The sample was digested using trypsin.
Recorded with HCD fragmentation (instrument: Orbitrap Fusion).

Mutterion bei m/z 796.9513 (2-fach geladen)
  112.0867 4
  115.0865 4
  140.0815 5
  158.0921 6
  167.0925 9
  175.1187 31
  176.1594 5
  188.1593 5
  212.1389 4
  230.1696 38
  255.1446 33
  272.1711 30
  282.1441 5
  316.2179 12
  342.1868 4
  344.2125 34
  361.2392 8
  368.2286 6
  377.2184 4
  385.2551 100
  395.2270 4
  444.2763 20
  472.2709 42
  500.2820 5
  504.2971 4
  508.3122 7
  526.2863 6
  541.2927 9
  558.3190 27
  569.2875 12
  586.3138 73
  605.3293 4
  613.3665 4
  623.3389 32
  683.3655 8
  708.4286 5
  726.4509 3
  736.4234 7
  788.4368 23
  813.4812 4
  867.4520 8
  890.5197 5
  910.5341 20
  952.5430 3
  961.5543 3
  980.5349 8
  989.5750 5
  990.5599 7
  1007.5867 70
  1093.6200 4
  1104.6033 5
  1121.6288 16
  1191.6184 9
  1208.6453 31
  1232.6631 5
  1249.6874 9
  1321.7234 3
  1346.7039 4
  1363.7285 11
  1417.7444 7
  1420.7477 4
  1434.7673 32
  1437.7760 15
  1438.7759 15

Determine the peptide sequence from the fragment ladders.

Since the precursor at m/z 796.9513 has charge 2+, its neutral mass is 1591.888 Da.

y ions in order from the C-terminus, measured from water plus a proton (19.018):
y1 175.1187: +156.1009 = R
y2 272.1711: +97.0524 = P
y3 385.2551: +113.0840 = L/I
y4 500.2820: +115.0269 = D
y5 613.3665: +113.0845 = L/I
y6 726.4509: +113.0844 = L/I
y7 813.4812: +87.0303 = S
y8 910.5341: +97.0529 = P
y9 1007.5867: +97.0526 = P
y10 1121.6288: +114.0421 = N
y11 1249.6874: +128.0586 = Q
Delta mass, final y ion to intact peptide (MH+): 343.21 = N with the terminal +229.16

The b series goes from the N-terminus, and its starting value is a proton (1.007):
b1 344.2125: +343.2052 = N with the terminal +229.16
b2 472.2709: +128.0584 = Q
b3 586.3138: +114.0429 = N
b4 683.3655: +97.0517 = P
b6 867.4520: +184.0865 = maybe P + S; order not shown
b7 980.5349: +113.0829 = L/I
b8 1093.6200: +113.0851 = L/I
b9 1208.6453: +115.0253 = D
b10 1321.7234: +113.0781 = L/I
Spacing between the final b ion and MH+ minus water: 253.16 = maybe P + R; order not shown

The matching sequence is (+229.16)-NQNPPSLLDLPR, which has a calculated mass of 1591.888 Da. The mass differences alone cannot distinguish L from I.

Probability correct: 99%
Fragment matches: 112.0867 is immonium R-NH3; 158.0921 is y1-NH3; 175.1187 is y1; 230.1696 is cleaved tag; 255.1446 is y2-NH3; 272.1711 is y2; 282.1441 is int(PPS); 316.2179 is a1; 344.2125 is b1; 368.2286 is y3-NH3; 385.2551 is y3; 395.2270 is int(PPSL); 444.2763 is a2; 472.2709 is b2; 500.2820 is y4; 504.2971 is y9(2+); 508.3122 is int(PPSLL); 526.2863 is int(PSLLD); 558.3190 is a3; 569.2875 is b3-NH3; 586.3138 is b3; 613.3665 is y5; 623.3389 is int(PPSLLD); 683.3655 is b4; 726.4509 is y6; 788.4368 is prec-NH3(2+); 813.4812 is y7; 867.4520 is b6; 910.5341 is y8; 952.5430 is a7; 980.5349 is b7; 989.5750 is y9-H2O; 990.5599 is y9-NH3; 1007.5867 is y9; 1093.6200 is b8; 1104.6033 is y10-NH3; 1121.6288 is y10; 1191.6184 is b9-NH3; 1208.6453 is b9; 1232.6631 is y11-NH3; 1249.6874 is y11; 1321.7234 is b10